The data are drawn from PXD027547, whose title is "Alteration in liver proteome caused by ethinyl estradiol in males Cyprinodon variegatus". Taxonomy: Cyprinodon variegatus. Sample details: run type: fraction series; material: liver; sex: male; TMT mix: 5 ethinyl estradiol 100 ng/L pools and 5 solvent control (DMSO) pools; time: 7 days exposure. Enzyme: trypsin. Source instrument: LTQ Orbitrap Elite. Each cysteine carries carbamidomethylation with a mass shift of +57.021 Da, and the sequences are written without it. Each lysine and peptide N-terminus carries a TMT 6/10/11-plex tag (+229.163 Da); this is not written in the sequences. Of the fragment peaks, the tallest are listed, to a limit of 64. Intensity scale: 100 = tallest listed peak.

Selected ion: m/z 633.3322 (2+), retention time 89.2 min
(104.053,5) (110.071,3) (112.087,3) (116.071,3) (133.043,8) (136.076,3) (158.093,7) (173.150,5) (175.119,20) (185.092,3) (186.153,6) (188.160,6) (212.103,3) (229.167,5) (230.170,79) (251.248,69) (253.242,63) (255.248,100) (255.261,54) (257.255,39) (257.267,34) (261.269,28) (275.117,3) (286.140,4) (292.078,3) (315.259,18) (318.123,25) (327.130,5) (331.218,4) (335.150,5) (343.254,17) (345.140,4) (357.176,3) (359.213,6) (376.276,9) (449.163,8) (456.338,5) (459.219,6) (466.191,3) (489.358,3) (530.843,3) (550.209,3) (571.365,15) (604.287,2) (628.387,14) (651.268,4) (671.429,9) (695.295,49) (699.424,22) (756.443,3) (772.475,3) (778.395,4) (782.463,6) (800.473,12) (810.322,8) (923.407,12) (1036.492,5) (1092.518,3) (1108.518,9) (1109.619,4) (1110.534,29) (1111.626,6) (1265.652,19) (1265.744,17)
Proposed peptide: IIDGATMCR
How sure: 0.99
Mods: only the fixed ones; Chemical formula: C49[13C]4H93N14[15N]O16S2; Mass error: +2.2 ppm; Intensity explained: 42%; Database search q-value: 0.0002; Source protein: Dihydrolipoamide acetyltransferase component of pyruvate dehydrogenase complex (A0A3Q2D7W0); Protein positions: 468-476; Precursor neutral mass: 1264.650 Da; Order not shown by the fragments: none
Ions assigned: 175.12 y1+; 335.15 y2+; 466.19 y3+; 695.30 y6+; 810.32 y7+; 923.41 y8+; 343.25 b1+; 456.34 b2+; 571.37 b3+; 628.39 b4+; 699.42 b5+; 800.47 b6+; 158.09 y1-NH3+; 318.12 y2-NH3+; 449.16 y3-NH3+; 550.21 y4-NH3+; 275.12 y4-H2O++; 782.46 b6-H2O+; 315.26 a1+; 671.43 a5+; 772.48 a6+; 1265.65 parent+; 286.14 internal-IDG; 345.14 internal-DGAT; 357.18 internal-IDGA; 104.05 M immonium; 112.09 R-NH3 immonium; 133.04 C(cam) immonium; 230.17 tag ion